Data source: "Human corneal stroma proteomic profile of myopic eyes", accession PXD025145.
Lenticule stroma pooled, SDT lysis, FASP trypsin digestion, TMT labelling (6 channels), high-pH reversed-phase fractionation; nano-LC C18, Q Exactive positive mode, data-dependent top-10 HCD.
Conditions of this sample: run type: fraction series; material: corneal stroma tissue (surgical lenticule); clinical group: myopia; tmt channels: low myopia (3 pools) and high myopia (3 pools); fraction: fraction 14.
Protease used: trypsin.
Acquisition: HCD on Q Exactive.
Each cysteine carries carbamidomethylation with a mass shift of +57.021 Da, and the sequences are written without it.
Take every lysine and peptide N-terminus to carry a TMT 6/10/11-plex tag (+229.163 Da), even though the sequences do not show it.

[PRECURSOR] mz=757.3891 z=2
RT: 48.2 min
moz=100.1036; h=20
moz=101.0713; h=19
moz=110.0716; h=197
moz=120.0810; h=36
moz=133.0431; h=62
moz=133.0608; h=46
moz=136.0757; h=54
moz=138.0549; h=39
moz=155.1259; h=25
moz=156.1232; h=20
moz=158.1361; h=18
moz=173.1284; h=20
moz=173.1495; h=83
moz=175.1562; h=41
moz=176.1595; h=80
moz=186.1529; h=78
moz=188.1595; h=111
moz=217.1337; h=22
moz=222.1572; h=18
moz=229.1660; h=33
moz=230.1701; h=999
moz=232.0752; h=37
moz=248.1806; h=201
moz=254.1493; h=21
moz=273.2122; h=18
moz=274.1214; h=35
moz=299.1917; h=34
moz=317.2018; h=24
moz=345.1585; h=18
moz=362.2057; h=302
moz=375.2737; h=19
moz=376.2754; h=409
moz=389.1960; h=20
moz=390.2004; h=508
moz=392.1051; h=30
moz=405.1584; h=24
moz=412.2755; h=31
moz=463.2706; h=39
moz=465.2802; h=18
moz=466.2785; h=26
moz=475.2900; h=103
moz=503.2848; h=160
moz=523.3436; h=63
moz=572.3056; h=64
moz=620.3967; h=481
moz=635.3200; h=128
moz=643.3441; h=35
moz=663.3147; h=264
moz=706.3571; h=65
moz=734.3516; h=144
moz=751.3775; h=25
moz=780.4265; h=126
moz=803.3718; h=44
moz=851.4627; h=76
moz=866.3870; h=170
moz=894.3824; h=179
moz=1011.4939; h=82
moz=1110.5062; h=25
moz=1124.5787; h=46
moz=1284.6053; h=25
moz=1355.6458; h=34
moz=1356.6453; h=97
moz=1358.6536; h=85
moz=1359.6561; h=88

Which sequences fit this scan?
{"CLCACPFK": "high"}

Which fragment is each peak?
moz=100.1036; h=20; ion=unknown
moz=101.0713; h=19; ion=unknown
moz=110.0716; h=197; ion=unknown
moz=120.0810; h=36; ion=Imm-F
moz=133.0431; h=62; ion=Imm-C(cam)
moz=133.0608; h=46; ion=unknown
moz=136.0757; h=54; ion=unknown
moz=138.0549; h=39; ion=unknown
moz=155.1259; h=25; ion=unknown
moz=156.1232; h=20; ion=unknown
moz=158.1361; h=18; ion=unknown
moz=173.1284; h=20; ion=unknown
moz=173.1495; h=83; ion=unknown
moz=175.1562; h=41; ion=unknown
moz=176.1595; h=80; ion=unknown
moz=186.1529; h=78; ion=unknown
moz=188.1595; h=111; ion=unknown
moz=217.1337; h=22; ion=unknown
moz=222.1572; h=18; ion=unknown
moz=229.1660; h=33; ion=unknown
moz=230.1701; h=999; ion=whole tag
moz=232.0752; h=37; ion=internal CA
moz=248.1806; h=201; ion=unknown
moz=254.1493; h=21; ion=unknown
moz=273.2122; h=18; ion=unknown
moz=274.1214; h=35; ion=internal LC
moz=299.1917; h=34; ion=unknown
moz=317.2018; h=24; ion=unknown
moz=345.1585; h=18; ion=internal LCA
moz=362.2057; h=302; ion=a1
moz=375.2737; h=19; ion=unknown
moz=376.2754; h=409; ion=y1
moz=389.1960; h=20; ion=unknown
moz=390.2004; h=508; ion=b1
moz=392.1051; h=30; ion=internal CAC
moz=405.1584; h=24; ion=internal CPF
moz=412.2755; h=31; ion=unknown
moz=463.2706; h=39; ion=unknown
moz=465.2802; h=18; ion=unknown
moz=466.2785; h=26; ion=unknown
moz=475.2900; h=103; ion=a2
moz=503.2848; h=160; ion=b2
moz=523.3436; h=63; ion=y2
moz=572.3056; h=64; ion=unknown
moz=620.3967; h=481; ion=y3
moz=635.3200; h=128; ion=a3
moz=643.3441; h=35; ion=unknown
moz=663.3147; h=264; ion=b3
moz=706.3571; h=65; ion=a4
moz=734.3516; h=144; ion=b4
moz=751.3775; h=25; ion=unknown
moz=780.4265; h=126; ion=y4
moz=803.3718; h=44; ion=unknown
moz=851.4627; h=76; ion=y5
moz=866.3870; h=170; ion=a5
moz=894.3824; h=179; ion=b5
moz=1011.4939; h=82; ion=y6
moz=1110.5062; h=25; ion=unknown
moz=1124.5787; h=46; ion=y7
moz=1284.6053; h=25; ion=unknown
moz=1355.6458; h=34; ion=unknown
moz=1356.6453; h=97; ion=unknown
moz=1358.6536; h=85; ion=unknown
moz=1359.6561; h=88; ion=unknown

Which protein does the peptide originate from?
Complement component C9 (C9, P02748), residues 526 to 533.

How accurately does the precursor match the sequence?
m/z (calc) = 757.3901; error = -1.4 ppm.